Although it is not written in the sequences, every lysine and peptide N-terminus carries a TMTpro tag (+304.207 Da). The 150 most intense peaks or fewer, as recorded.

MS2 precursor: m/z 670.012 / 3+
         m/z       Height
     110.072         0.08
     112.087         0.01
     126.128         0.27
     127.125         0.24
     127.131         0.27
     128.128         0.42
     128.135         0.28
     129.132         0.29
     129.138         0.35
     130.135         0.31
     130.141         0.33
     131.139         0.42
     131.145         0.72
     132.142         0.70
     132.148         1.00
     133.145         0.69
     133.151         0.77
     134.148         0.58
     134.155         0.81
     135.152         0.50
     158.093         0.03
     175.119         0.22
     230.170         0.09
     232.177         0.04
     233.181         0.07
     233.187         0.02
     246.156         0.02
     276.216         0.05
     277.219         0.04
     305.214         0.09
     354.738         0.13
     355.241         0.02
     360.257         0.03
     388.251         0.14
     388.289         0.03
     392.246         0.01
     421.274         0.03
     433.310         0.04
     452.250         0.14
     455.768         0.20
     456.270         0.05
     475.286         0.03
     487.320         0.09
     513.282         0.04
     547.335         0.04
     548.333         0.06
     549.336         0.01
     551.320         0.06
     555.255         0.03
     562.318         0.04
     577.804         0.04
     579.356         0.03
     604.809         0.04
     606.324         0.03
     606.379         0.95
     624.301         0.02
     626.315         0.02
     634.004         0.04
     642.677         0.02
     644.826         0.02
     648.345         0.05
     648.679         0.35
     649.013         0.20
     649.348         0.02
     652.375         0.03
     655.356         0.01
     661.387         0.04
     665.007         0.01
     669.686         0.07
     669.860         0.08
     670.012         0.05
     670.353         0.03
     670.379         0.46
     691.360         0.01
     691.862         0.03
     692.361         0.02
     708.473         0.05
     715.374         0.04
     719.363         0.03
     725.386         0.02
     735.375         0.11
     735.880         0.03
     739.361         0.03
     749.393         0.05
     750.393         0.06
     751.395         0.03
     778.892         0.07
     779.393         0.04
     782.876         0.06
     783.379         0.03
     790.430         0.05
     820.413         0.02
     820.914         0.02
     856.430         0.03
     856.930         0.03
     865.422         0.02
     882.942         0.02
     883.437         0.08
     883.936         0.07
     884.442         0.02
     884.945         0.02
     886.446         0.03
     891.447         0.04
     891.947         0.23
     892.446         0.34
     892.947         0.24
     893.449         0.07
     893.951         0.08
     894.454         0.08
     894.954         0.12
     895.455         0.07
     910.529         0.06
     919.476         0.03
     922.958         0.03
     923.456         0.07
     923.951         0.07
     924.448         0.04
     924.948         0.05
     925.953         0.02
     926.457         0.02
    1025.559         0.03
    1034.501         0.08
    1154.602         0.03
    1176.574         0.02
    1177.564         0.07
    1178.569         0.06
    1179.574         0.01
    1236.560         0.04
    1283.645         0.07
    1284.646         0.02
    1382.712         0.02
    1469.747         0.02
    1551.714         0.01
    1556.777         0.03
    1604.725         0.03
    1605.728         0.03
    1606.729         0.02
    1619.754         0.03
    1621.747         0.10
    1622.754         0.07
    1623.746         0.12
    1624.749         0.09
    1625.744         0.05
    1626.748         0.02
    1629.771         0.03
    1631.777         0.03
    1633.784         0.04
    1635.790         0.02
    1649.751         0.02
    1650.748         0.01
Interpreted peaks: 175.119 y1 +R, 708.473 y3 +TK, 354.738 y3^2+, 910.529 y5 +SD, 455.768 y5^2+, 1025.559 y6 +D, 513.282 y6^2+, 1154.602 y7 +E, 577.804 y7^2+, 1283.645 y8 +E, 1382.712 y9 +V, 691.862 y9^2+, 1469.747 y10 +S, 735.375 y10^2+, 1556.777 y11 +S, 778.892 y11^2+, 452.250 b1 +M(+15.99), 626.315 b3 +SS, 725.386 b4 +V, 158.093 y1-NH3, 475.286 b2-CH4SO, 562.318 b3-CH4SO, 661.387 b4-CH4SO, 790.430 b5-CH4SO, 919.476 b6-CH4SO, 1034.501 b7-CH4SO, 1236.560 b9-CH4SO, 648.679 prec-CH4SO^3+, 670.012 prec^3+, 112.087 imm R-NH3, 305.214 cleaved tag, 126.128 reporter ion, 127.125 reporter ion, 127.131 reporter ion, 128.128 reporter ion, 128.135 reporter ion, 129.132 reporter ion, 129.138 reporter ion, 130.135 reporter ion, 130.141 reporter ion, 131.139 reporter ion, 131.145 reporter ion, 132.142 reporter ion, 132.148 reporter ion, 133.145 reporter ion, 133.151 reporter ion, 134.148 reporter ion, 134.155 reporter ion, 135.152 reporter ion, 355.241 y3^2+ iso1, 456.270 y5^2+ iso1, 649.013 prec-CH4SO^3+ iso1, 649.348 prec-CH4SO^3+ iso2, 670.353 prec^3+ iso1, 692.361 y9^2+ iso1, 735.880 y10^2+ iso1, 779.393 y11^2+ iso1, 1284.646 y8 iso1
Proposed peptides:
  M(+15.99)SSVEEDSDTKR (0.99)
Modifications: oxidation on M1; Calculated mass: 2007.0076 Da; Share of listed intensity explained: 66%; Bond coverage: 9 of 11; Protein match: Scaffold attachment factor B1 (Safb, D3YXK2); Protein positions: 404-415; Protein's organism: Mus musculus; Measured neutral mass: 2007.014 Da

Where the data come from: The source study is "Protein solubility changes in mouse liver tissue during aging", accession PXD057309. Taxonomy: Mus musculus. Recorded for this sample: run type: fraction series; material: liver; fraction: 15. Proteins were subjected to digestion with trypsin. Spectra were recorded on Orbitrap Exploris 480 using HCD fragmentation.